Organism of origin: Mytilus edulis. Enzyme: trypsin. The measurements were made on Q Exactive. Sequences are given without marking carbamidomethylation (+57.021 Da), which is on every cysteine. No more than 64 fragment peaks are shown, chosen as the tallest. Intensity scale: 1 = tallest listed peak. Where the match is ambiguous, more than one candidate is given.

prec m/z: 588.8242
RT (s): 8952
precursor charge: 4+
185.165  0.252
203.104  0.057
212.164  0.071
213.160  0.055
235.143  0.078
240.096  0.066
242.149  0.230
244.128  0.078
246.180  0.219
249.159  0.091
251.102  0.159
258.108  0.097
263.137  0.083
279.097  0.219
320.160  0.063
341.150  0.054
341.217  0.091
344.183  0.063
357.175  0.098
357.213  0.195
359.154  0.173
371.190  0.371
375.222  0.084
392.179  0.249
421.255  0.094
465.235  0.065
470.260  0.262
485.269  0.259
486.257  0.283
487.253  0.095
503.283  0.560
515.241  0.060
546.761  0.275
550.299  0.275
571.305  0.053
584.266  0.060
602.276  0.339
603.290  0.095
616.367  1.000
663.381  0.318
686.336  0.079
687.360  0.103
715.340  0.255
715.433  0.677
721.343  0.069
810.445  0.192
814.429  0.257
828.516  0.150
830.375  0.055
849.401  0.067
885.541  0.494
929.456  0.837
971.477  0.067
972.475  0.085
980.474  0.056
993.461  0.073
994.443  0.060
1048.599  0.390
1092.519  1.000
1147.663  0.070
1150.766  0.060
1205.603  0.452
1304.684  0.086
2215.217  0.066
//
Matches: {"SGVDKDIVDYIVYGIVIQEVK": 0.99}
Mods: none
Molecular formula: C108H174N24O34
Calculated mass: 2351.2624 Da
Intensity explained: 83%
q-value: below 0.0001
Precursor neutral mass: 2351.268 Da
Stretches of unproven order: S1-V3, I7-V8, V20-K21
Identified fragments: y2 at 246.180, y3 at 375.222, y4 at 503.283, y5 at 616.367, y6 at 715.433, y7 at 828.516, y8 at 885.541, y9 at 1048.599, y10 at 1147.663, b3 at 244.128, b4 at 359.154, b5 at 487.253, b6 at 602.276, b8 at 814.429, b9 at 929.456, b9++ at 465.235, b10 at 1092.519, b10++ at 546.761, b11 at 1205.603, b12 at 1304.684, y3-H2O at 357.213, y4-H2O at 485.269, y4-NH3 at 486.257, y14-H2O++ at 810.445, b4-H2O at 341.150, b6-H2O at 584.266, IV-CO internal at 185.165, IV internal at 213.160, VY-CO internal at 235.143, QE-H2O internal at 240.096, IQ internal at 242.149, DY-CO internal at 251.102, QE internal at 258.108, VY internal at 263.137, DY internal at 279.097, VYG internal at 320.160, VIQ internal at 341.217, QEV internal at 357.175, IQE internal at 371.190, DYI internal at 392.179, VIQE internal at 470.260